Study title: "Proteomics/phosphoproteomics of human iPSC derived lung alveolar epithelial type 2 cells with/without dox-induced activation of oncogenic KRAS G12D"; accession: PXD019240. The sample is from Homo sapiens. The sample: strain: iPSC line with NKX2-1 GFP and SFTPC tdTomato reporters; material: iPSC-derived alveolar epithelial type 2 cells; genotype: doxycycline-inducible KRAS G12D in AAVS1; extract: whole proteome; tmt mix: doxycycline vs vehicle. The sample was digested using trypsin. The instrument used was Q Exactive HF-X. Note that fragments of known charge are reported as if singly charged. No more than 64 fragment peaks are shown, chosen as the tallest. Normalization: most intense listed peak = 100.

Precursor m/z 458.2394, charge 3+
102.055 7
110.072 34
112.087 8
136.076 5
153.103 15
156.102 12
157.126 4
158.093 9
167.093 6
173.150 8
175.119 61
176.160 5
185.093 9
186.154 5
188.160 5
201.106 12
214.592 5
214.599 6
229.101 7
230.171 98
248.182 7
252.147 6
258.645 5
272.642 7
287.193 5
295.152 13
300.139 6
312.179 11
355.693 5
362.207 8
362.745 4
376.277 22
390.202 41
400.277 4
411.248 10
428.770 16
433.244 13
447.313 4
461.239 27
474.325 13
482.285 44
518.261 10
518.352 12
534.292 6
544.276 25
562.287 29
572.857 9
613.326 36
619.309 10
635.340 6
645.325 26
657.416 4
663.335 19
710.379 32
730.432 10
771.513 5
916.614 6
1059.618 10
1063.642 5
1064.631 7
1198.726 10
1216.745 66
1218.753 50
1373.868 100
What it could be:
1. [+229.1629]-C[+57.0215]ATTPMAVHR	99%
Modified residues: a TMT 6/10/11-plex tag on the N-terminus and carbamidomethylation on C1; Chemical formula: C54[13C]4H98N17[15N]O16S2; Calculated monoisotopic mass: 1371.6954 Da; Precursor mass error: +0.7 ppm; Share of listed intensity explained: 54%; Bond coverage: 9 of 9; From protein: E3 ubiquitin-protein ligase UBR5 (UBR5, O95071); Position in protein: 2267-2276
Fragment assignments: y1 at 175.12, y2 at 312.18, y3 at 411.25, y4 at 482.29, y5 at 613.33, y6 at 710.38, y6^2 at 355.69, b1 at 390.20, b2 at 461.24, b3 at 562.29, b4 at 663.34, y1-NH3 at 158.09, y2-NH3 at 295.15, b3-H2O at 544.28, b4-H2O at 645.33, a1 at 362.21, a2 at 433.24, a3 at 534.29, a4 at 635.34, int(PM-CO) at 201.11, int(PM) at 229.10, int(PMA) at 300.14, imm(H) at 110.07, imm(R-NH3) at 112.09, whole tag at 230.17